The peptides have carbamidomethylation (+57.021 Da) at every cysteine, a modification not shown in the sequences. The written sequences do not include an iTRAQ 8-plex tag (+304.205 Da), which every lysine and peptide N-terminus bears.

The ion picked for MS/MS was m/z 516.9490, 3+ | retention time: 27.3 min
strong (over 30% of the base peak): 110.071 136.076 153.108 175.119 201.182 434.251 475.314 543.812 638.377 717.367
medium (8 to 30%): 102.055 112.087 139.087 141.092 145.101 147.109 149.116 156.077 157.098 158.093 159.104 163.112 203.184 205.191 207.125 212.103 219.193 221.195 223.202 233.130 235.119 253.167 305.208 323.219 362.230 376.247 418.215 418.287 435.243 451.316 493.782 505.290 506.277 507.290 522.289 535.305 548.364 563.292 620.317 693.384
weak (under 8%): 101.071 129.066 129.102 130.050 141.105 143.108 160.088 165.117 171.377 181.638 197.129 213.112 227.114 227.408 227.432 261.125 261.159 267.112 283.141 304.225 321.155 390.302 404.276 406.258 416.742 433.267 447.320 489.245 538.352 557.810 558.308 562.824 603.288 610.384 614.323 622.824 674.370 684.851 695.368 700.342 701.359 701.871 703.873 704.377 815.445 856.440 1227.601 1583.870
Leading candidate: EELRPNAPYR (high, 99%)
Modifications: only the fixed ones
Elemental formula: C61[13C]7H109N20[15N]O20
Mass error: -7.2 ppm
Share of listed intensity explained: 29%
Cleavages seen: 7 of 9
Protein match: 4-aminobutyrate aminotransferase, mitochondrial (ABAT, A0A8C2R135)
Protein positions: 414-423
Precursor neutral mass: 1547.825 Da
Order taken from the database: L3-R4, P8-Y9
Ions assigned:
- 102.06: imm E
- 112.09: imm R-NH3
- 136.08: imm Y
- 158.09: y1-NH3
- 175.12: y1
- 283.14: internal-PNA
- 321.16: y2-NH3
- 406.26: a1
- 416.74: b4++
- 418.22: y3-NH3
- 434.25: b1
- 435.24: y3
- 489.25: y4-NH3
- 493.78: y8++
- 506.28: y4
- 522.29: b6++
- 535.31: a2
- 557.81: b7++
- 558.31: y9++
- 563.29: b2
- 603.29: y5-NH3
- 620.32: y5
- 700.34: y6-NH3
- 717.37: y6
- 815.45: b4-NH3
- 856.44: y7-NH3

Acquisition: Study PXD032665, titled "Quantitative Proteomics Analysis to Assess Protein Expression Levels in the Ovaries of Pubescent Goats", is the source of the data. In terms of species, the sample is from Capra hircus. The sample: strain: Anhui white goat; material: ovary; itraq mix: prepubertal and pubertal ovaries. The peptides come from proteins digested with trypsin. Analysis was carried out on Q Exactive HF.